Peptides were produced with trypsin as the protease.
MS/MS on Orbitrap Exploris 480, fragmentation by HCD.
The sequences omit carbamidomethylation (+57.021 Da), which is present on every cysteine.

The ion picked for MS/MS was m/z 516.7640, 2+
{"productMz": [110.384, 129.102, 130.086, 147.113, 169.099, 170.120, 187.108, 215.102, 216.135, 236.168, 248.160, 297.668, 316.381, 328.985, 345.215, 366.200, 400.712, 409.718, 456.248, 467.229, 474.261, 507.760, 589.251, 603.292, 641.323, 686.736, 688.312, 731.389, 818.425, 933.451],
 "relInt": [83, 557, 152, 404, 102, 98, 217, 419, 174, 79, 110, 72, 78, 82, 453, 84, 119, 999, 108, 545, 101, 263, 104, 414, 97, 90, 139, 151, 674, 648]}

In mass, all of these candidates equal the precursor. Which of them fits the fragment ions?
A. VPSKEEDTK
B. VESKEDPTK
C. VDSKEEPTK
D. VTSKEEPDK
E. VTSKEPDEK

C, sequence VDSKEEPTK.

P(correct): 0.99
Identified fragments: 147.113 y1, 248.160 y2, 345.215 y3, 474.261 y4, 603.292 y5, 731.389 y6, 366.200 y6^2, 818.425 y7, 409.718 y7^2, 933.451 y8, 467.229 y8^2, 215.102 b2, 688.312 b6, 129.102 y1-18, 130.086 y1-17, 456.248 y4-18, 400.712 y7-18^2, 187.108 a2, 507.760 p-18^2, 216.135 int. SK